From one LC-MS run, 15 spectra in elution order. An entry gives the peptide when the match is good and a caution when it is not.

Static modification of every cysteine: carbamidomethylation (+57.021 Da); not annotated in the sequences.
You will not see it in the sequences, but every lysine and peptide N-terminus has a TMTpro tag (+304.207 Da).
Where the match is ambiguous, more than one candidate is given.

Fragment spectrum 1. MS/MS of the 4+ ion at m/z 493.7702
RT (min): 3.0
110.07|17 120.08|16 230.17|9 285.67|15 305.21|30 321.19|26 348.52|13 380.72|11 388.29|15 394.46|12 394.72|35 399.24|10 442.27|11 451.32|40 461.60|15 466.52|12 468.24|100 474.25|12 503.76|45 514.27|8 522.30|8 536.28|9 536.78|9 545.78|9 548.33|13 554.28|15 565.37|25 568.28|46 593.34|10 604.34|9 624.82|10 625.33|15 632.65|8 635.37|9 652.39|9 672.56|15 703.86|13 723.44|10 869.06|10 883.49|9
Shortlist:
- HQAFM(ox)AELASNK with an M+1 precursor: confident
Peak annotations: 110.07 [H immonium] | 120.08 [F immonium] | 285.67 [b2 2+] | 305.21 [whole tag] | 321.19 [b3 2+] | 394.72 [b4 2+] | 442.27 [b1] | 451.32 [y1] | 468.24 [b5 2+] | 503.76 [b6 2+] | 548.33 [y2-NH3] | 565.37 [y2] | 568.28 [b7 2+] | 624.82 [b8 2+] | 635.37 [y3-NH3] | 652.39 [y3] | 703.86 [b10 2+] | 723.44 [y4]

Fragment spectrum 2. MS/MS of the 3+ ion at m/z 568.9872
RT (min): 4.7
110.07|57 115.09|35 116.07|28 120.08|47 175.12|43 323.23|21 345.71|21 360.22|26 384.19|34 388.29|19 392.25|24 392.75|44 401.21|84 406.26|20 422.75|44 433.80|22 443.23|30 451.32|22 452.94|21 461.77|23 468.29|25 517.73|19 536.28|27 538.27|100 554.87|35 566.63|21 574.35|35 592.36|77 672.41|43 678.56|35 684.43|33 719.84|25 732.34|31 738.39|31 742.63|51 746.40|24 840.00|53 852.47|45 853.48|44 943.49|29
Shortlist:
- TVSPYISIHPER with an M+2 precursor: confident
Peak annotations: 110.07 [H immonium] | 175.12 [y1] | 384.19 [y3-NH3] | 401.21 [y3] | 406.26 [b1] | 538.27 [y4] | 574.35 [b3-H2O] | 592.36 [b3] | 738.39 [y6] | 852.47 [b5]

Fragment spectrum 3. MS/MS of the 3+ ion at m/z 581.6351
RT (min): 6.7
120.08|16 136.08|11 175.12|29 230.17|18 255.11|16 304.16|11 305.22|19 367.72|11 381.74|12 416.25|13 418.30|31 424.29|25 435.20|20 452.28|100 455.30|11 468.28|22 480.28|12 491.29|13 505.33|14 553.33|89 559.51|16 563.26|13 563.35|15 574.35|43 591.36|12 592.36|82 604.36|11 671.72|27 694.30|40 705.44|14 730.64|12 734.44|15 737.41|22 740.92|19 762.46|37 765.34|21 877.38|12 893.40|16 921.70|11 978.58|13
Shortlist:
- ISSLGSQAMQMER with an M+1 precursor: confident
Peak annotations: 175.12 [y1] | 304.16 [y2] | 305.22 [whole tag] | 418.30 [b1] | 435.20 [y3] | 505.33 [b2] | 563.26 [y4] | 574.35 [b3-H2O] | 592.36 [b3] | 694.30 [y5] | 705.44 [b4] | 762.46 [b5] | 765.34 [y6] | 893.40 [y7]

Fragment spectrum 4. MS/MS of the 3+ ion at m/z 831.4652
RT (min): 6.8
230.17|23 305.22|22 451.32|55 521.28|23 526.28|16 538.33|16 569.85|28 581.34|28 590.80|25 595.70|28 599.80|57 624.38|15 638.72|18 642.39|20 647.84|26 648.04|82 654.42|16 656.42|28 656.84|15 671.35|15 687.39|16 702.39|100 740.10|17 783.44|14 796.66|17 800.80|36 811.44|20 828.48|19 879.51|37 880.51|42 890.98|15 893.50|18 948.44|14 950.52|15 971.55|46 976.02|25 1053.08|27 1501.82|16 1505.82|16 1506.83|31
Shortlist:
- LSHEGPGSELPAGALYRK with an M+2 precursor: tentative
- M(ox)VGPGPTAAAAVEERQRK: doubtful
The fragments do not clearly separate these candidates.
Peak annotations (best match): 305.22 [whole tag] | 451.32 [y1] | 526.28 [b8-H2O 2+] | 590.80 [b9-H2O 2+] | 599.80 [b9 2+] | 624.38 [b3-H2O] | 642.39 [b3] | 783.44 [y12 2+]

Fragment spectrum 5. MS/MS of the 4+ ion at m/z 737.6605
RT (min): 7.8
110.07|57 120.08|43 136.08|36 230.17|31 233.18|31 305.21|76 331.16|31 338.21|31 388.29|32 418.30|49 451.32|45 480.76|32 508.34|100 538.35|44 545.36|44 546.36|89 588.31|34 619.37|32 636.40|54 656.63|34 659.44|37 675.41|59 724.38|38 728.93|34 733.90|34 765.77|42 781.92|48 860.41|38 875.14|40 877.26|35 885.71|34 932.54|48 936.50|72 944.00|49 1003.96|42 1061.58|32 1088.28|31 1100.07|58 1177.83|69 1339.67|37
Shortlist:
- LQIASDEN(deam)YKDPTNLQGK: tentative
- LQIASDENYKDPTN(deam)LQGK: doubtful
These differ only in where the modification sits.
Peak annotations (best match): 136.08 [Y immonium] | 305.21 [whole tag] | 418.30 [b1] | 451.32 [y1] | 508.34 [y2] | 546.36 [b2] | 619.37 [y3-NH3] | 636.40 [y3] | 659.44 [b3] | 932.54 [b6] | 944.00 [b11 2+] | 1061.58 [b7] | 1100.07 [b14 2+] | 1339.67 [b9]

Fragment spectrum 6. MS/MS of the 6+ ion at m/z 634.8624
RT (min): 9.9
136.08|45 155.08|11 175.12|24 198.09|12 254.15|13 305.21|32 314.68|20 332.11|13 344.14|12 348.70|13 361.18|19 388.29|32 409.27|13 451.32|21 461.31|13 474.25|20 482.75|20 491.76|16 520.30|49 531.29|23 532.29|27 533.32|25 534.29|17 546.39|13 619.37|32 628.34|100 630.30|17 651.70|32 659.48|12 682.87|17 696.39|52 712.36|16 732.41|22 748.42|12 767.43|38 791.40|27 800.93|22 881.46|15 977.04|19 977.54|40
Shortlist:
- SQVETDDLILKPGVVHVIDVDRGEEK with an M+1 precursor: fairly confident
Peak annotations: 254.15 [int PGV] | 305.21 [whole tag] | 332.11 [int TDD] | 344.14 [int DDL] | 451.32 [y1] | 520.30 [b2] | 534.29 [y11 3+] | 619.37 [b3] | 651.70 [y15 3+] | 659.48 [int ILK] | 682.87 [y9 2+] | 732.41 [y10 2+] | 748.42 [b4] | 800.93 [y11 2+] | 977.04 [y15 2+] | 977.54 [y15 2+ isotope]

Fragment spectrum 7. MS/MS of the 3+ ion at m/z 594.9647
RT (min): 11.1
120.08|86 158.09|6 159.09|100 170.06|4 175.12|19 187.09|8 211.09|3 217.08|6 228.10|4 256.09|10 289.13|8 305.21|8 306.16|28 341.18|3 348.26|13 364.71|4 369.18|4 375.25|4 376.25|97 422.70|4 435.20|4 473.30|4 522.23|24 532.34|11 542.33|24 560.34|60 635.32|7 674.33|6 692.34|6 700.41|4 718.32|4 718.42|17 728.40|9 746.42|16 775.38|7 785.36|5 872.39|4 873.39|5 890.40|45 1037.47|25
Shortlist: unidentified

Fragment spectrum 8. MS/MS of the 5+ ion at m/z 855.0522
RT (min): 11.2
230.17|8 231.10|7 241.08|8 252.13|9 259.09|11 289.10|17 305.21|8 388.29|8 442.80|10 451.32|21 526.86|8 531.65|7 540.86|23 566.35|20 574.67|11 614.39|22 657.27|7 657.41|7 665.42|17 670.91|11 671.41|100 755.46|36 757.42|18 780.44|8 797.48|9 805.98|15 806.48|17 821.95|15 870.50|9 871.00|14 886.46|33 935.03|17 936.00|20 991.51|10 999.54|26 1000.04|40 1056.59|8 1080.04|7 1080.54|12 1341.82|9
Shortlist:
- KFPVFNPATEEELCQVEEGDKEDVDK with an M+2 precursor: confident
Peak annotations: 231.10 [int TE] | 241.08 [int EE-H2O] | 259.09 [int EE] | 289.10 [int CQ] | 305.21 [whole tag] | 442.80 [b2 2+] | 451.32 [y1] | 540.86 [b4 2+] | 566.35 [y2] | 614.39 [b5 2+] | 657.27 [int PATEEE] | 665.42 [y3] | 671.41 [b6 2+] | 755.46 [b8 2+] | 757.42 [y8 2+] | 780.44 [y4] | 805.98 [b9 2+] | 806.48 [b9 2+ isotope] | 821.95 [y9 2+] | 870.50 [b10 2+] | 871.00 [b10 2+ isotope] | 886.46 [y10 2+] | 935.03 [b11 2+] | 936.00 [y11 2+] | 991.51 [y12-NH3 2+] | 999.54 [b12 2+] | 1000.04 [b12 2+ isotope] | 1080.04 [y13 2+] | 1080.54 [y13 2+ isotope] | 1341.82 [b6]

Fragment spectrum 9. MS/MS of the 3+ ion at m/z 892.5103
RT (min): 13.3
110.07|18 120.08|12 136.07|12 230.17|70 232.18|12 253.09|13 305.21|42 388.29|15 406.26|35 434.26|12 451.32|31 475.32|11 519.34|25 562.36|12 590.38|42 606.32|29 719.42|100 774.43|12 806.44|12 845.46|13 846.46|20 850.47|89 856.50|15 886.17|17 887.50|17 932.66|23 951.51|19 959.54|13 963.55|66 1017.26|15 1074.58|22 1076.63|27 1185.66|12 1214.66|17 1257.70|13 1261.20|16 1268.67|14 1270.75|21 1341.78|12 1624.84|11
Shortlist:
- TLAEMLLQEAEEEKK with an M+1 precursor: confident
Peak annotations: 305.21 [whole tag] | 406.26 [b1] | 451.32 [y1] | 519.34 [b2] | 590.38 [b3] | 719.42 [b4] | 850.47 [b5] | 886.17 [precursor-H2O 3+] | 963.55 [b6] | 1076.63 [b7] | 1270.75 [y5] | 1341.78 [y6]

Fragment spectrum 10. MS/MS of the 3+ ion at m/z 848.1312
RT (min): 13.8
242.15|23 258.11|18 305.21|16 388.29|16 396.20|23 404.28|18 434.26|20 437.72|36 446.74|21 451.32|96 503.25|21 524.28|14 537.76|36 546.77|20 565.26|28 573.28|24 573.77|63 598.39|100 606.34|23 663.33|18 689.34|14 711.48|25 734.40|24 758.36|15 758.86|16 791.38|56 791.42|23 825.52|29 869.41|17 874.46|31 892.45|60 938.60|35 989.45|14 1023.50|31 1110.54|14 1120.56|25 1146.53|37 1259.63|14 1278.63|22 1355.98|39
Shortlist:
- EDNQTN(deam)RLQEALNLFK: fairly confident
Peak annotations: 242.15 [int LQ] | 258.11 [int QE] | 305.21 [whole tag] | 434.26 [b1] | 451.32 [y1] | 573.28 [b7-H2O 2+] | 573.77 [b7-NH3 2+] | 598.39 [y2] | 663.33 [b3] | 711.48 [y3] | 758.86 [b10-NH3 2+] | 791.38 [b4] | 825.52 [y4] | 938.60 [y5] | 989.45 [b6-H2O] | 1146.53 [b7-NH3] | 1259.63 [b8-NH3]

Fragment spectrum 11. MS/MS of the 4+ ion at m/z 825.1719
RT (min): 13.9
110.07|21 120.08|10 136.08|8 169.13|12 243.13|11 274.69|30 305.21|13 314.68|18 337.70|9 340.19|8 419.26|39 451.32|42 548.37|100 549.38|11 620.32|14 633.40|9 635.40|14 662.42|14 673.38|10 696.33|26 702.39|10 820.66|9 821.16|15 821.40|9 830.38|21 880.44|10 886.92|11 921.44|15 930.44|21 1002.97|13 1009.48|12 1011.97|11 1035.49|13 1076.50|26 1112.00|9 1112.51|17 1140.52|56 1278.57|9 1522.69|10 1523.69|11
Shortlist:
- NPWSMDENLMHISYEAGILENPK with an M+1 precursor: confident
Peak annotations: 110.07 [H immonium] | 136.08 [Y immonium] | 243.13 [int LE] | 274.69 [y2 2+] | 305.21 [whole tag] | 419.26 [b1] | 451.32 [y1] | 548.37 [y2] | 662.42 [y3] | 702.39 [b3] | 820.66 [precursor-NH3 4+] | 830.38 [b11 2+] | 886.92 [b12 2+] | 921.44 [b13-H2O 2+] | 930.44 [b13 2+] | 1002.97 [b14-H2O 2+] | 1011.97 [b14 2+] | 1035.49 [b6] | 1076.50 [b15 2+] | 1112.00 [b16 2+] | 1112.51 [b16 2+ isotope] | 1140.52 [b17 2+] | 1278.57 [b8] | 1522.69 [b10] | 1523.69 [b10 isotope]

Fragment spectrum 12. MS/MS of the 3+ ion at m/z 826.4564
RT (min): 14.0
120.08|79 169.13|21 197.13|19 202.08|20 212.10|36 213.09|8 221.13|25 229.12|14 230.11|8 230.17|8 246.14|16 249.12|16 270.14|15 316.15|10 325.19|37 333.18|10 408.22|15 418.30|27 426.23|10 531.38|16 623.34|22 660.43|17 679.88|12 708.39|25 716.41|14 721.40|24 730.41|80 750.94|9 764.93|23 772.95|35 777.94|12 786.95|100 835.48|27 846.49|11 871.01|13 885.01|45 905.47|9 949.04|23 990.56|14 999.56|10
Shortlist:
- LLEGEENRITIPVQTFSNL: confident
Peak annotations: 120.08 [F immonium] | 169.13 [int PV-CO] | 197.13 [int PV] | 202.08 [int SN] | 212.10 [int QT-H2O] | 221.13 [int TF-CO] | 229.12 [y2-NH3] | 230.11 [int QT] | 246.14 [y2] | 249.12 [int TF] | 316.15 [y3-NH3] | 325.19 [int PVQ] | 333.18 [y3] | 418.30 [b1] | 426.23 [int PVQT] | 531.38 [b2] | 623.34 [b8 2+] | 660.43 [b3] | 679.88 [b9 2+] | 721.40 [b10-H2O 2+] | 730.41 [b10 2+] | 777.94 [b11-H2O 2+] | 786.95 [b11 2+] | 835.48 [b12 2+] | 846.49 [b5] | 885.01 [b13 2+] | 905.47 [y8] | 949.04 [b14 2+] | 990.56 [b15-H2O 2+] | 999.56 [b15 2+]

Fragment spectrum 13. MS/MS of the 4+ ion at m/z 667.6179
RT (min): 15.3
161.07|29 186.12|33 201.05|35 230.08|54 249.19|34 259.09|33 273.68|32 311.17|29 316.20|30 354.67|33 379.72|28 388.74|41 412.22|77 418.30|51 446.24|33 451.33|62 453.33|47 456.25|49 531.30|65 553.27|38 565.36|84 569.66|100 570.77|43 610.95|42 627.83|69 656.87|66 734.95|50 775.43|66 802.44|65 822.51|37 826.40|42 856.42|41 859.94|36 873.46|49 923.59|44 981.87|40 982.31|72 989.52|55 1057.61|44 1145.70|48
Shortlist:
- IQGDGVDINTLQEIVEGMK: tentative
Peak annotations: 418.30 [b1] | 451.33 [y1] | 775.43 [b5] | 989.52 [b7]

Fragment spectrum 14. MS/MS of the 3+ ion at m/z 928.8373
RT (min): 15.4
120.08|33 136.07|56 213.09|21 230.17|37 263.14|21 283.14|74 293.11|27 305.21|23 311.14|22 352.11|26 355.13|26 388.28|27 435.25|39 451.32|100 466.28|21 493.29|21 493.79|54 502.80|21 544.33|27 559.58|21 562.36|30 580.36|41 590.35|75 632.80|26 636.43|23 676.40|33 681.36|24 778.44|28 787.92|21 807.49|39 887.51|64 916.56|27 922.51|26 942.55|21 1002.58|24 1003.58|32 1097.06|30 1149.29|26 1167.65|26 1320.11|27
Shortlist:
- DGLITTVYFYELQENLEK with an M+1 precursor: fairly confident
Peak annotations: 120.08 [F immonium] | 136.07 [Y immonium] | 305.21 [whole tag] | 451.32 [y1] | 562.36 [a3] | 580.36 [y2] | 590.35 [b3] | 807.49 [y4] | 887.51 [b6-H2O] | 1167.65 [b8]

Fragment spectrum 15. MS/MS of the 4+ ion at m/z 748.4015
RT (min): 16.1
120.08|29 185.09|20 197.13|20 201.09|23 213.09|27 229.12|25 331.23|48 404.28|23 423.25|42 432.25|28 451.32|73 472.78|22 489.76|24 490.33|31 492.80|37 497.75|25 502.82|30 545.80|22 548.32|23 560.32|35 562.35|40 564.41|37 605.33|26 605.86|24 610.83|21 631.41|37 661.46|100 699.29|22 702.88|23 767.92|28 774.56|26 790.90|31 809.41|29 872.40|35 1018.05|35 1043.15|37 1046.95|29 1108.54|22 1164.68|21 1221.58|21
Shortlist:
- VNLMTVEALEEGDYFEAIPLK with an M+1 precursor: tentative
Peak annotations: 120.08 [F immonium] | 331.23 [y3 2+] | 404.28 [b1] | 451.32 [y1] | 490.33 [a2] | 564.41 [y2] | 631.41 [b3] | 661.46 [y3]

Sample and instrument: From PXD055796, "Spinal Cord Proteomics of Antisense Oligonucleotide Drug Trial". The biological source of the sample is Homo sapiens. The sample: run type: fraction series; material: spinal cord tissue; extract: high-pH reversed-phase peptide fraction; fraction: 87. Protein cleavage by trypsin. Run on Orbitrap Astral, fragmented with HCD.